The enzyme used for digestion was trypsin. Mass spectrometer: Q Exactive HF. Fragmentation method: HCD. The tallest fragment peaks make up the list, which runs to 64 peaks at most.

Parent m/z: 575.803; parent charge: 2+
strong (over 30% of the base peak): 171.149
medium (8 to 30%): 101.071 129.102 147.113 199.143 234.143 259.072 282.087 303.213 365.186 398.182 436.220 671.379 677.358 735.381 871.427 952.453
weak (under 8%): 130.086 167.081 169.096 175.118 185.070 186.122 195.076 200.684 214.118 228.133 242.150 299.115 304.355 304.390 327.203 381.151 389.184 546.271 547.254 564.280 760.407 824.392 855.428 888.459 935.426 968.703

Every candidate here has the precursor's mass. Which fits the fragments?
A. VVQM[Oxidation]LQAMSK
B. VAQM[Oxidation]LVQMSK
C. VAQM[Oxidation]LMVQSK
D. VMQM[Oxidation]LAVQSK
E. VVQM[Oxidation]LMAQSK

Best fit: A

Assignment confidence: 0.99
Labelled peaks: a2 171.149; imm Q 101.071; y4 436.220; y6 677.358; y2 234.143; b2 199.143; y1-H2O 129.102; y1 147.113; y3 365.186; y8 952.453; int VQ 228.133; y8-NH3 935.426; y8-CH4SO 888.459; b3 327.203; y5 564.280; y7 824.392; y5-H2O 546.271; int LQ 242.150; int QM[Oxidation]L 389.184; y5-NH3 547.254; y1-NH3 130.086